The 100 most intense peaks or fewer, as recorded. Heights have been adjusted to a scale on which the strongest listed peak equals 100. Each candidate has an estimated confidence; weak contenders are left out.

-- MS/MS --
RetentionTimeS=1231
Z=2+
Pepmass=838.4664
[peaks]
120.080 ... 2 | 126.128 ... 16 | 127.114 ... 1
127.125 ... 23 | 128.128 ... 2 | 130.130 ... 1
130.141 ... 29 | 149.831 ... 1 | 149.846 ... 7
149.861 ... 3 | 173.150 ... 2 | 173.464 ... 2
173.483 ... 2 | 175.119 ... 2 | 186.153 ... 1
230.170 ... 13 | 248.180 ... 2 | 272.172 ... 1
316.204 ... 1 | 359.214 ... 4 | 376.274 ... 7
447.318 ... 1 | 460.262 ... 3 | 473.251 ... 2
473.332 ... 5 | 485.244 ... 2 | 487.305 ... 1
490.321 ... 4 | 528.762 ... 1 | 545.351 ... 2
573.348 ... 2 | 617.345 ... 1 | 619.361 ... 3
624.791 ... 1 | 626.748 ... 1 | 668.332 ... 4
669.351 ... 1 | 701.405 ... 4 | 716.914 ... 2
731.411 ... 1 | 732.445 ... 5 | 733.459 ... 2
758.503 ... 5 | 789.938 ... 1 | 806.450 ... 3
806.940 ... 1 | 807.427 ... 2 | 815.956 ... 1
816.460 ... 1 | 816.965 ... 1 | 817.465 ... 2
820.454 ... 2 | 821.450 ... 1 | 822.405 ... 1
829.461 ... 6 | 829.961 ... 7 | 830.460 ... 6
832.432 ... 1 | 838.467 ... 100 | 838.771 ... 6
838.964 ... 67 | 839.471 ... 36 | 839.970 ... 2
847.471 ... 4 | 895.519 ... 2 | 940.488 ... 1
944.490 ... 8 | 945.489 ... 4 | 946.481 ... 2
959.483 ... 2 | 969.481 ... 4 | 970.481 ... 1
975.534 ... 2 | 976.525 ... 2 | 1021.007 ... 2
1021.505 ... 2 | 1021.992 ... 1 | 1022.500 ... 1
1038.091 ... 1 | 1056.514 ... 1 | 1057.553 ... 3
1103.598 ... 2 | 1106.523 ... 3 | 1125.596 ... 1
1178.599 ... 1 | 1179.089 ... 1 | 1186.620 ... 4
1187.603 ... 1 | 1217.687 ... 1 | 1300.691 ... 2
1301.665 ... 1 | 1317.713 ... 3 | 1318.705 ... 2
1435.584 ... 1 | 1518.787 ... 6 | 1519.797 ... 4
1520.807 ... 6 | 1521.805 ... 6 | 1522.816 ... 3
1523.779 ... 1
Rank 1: [TMT6plex]-ETLQQDLENK[TMT6plex] [0.99]
Modifications: a TMT 6/10/11-plex tag on the N-terminus and a TMT 6/10/11-plex tag on K10
Theoretical neutral mass: 1674.9194 Da
Precursor error: -0.7 ppm
Explained intensity: 71%
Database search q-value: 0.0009
From protein: Dynein gamma chain, flagellar outer arm (ODA2, Q39575)
Residues: 530-539
Precursor neutral mass: 1674.918 Da
Order not fixed by the main ion series: none
Annotation: 126.13 (tag reporter) | 127.13 (tag reporter) | 128.13 (tag reporter) | 130.13 (tag reporter) | 130.14 (tag reporter) | 230.17 (intact tag) | 359.21 (b1) | 376.27 (y1) | 460.26 (b2) | 490.32 (y2) | 545.35 (a3) | 573.35 (b3) | 619.36 (y3) | 701.41 (b4) | 732.45 (y4) | 829.46 (b5) | 829.96 (p-17(2+)) | 830.46 (p-17(2+) 13C) | 838.47 (p(2+)) | 838.96 (p(2+) 13C) | 839.47 (p(2+) 13C2) | 839.97 (p(2+) 13C3) | 847.47 (y5) | 944.49 (b6) | 945.49 (b6 13C) | 975.53 (y6) | 1103.60 (y7) | 1186.62 (b8) | 1300.69 (y9-17) | 1317.71 (y9)

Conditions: The biological source of the sample is Chlamydomonas reinhardtii. Experimental condition: material: extracellular vesicles from culture medium. Protein digestion was performed with trypsin. Measured on Orbitrap Fusion (HCD).